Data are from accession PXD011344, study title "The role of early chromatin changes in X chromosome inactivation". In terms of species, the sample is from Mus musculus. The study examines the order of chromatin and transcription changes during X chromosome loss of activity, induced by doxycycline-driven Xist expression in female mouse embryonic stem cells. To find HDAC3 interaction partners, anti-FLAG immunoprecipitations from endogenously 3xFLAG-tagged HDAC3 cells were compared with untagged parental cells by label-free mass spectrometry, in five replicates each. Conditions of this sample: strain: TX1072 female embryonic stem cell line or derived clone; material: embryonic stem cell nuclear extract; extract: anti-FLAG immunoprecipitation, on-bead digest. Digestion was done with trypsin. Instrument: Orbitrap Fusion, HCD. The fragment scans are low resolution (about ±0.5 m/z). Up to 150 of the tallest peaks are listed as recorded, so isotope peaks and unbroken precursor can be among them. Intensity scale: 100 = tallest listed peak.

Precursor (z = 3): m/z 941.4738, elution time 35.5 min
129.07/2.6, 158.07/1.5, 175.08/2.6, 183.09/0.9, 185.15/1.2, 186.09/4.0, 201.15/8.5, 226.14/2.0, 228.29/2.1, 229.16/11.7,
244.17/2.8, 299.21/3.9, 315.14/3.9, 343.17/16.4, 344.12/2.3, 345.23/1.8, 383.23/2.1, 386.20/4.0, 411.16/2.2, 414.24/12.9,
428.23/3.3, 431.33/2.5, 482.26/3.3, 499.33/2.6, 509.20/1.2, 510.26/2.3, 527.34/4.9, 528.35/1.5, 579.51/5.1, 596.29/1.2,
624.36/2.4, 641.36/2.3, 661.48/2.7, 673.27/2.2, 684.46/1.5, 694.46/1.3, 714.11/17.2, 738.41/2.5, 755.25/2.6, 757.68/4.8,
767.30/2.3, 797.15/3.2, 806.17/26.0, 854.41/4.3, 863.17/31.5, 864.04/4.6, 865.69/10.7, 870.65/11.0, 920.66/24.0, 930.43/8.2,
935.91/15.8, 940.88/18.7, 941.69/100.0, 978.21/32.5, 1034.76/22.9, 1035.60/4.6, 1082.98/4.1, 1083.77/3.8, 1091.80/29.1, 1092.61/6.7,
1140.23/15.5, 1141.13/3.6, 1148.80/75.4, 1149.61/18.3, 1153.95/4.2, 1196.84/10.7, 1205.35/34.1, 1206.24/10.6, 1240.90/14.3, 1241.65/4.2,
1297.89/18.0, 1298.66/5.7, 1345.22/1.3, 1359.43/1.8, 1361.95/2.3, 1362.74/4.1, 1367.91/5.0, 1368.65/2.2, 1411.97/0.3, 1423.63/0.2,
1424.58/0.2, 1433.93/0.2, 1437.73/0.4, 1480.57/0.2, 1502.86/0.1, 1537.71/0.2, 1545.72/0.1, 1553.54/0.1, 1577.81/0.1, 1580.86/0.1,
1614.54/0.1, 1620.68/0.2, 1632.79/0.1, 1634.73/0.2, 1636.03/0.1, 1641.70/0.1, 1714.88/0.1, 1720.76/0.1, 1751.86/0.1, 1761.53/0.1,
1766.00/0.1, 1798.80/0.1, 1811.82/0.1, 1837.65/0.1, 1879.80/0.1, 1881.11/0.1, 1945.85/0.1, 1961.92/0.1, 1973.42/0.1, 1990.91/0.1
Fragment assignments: y1 175.08, y3 431.33, y5 673.27, y9++ 579.51, y12++ 714.11, y13++ 757.68, y14++ 806.17, y15++ 863.17, y16++ 920.66, y17++ 978.21, y18++ 1034.76, y19++ 1091.80, y20++ 1148.80, y21++ 1205.35, y22++ 1240.90, y23++ 1297.89, y23+++ 865.69, b2 229.16, b3 343.17, b4 414.24, b5 527.34, b6 641.36, b7 755.25, b22++ 1196.84, y1-NH3 158.07, y14-H2O++ 797.15, b5-NH3 510.26, b6-NH3 624.36, a2 201.15, a3 315.14, a4 386.20, precursor-H2O+++ 935.91, b5 13C 528.35
Peptide: VENALNNLDDNPSPGDRQSLLEKQR
Conf.: secure
PTMs: none; Chemical formula: C116H192N38O44; Theoretical neutral mass: 2821.3955 Da; Precursor error: +1.5 ppm; Intensity explained: 61%; Protein's organism: Mus musculus; Precursor neutral mass: 2821.400 Da; Residues the ladder does not order: V1-E2, P14-D16, R17-L20, L21-E22, K23-Q24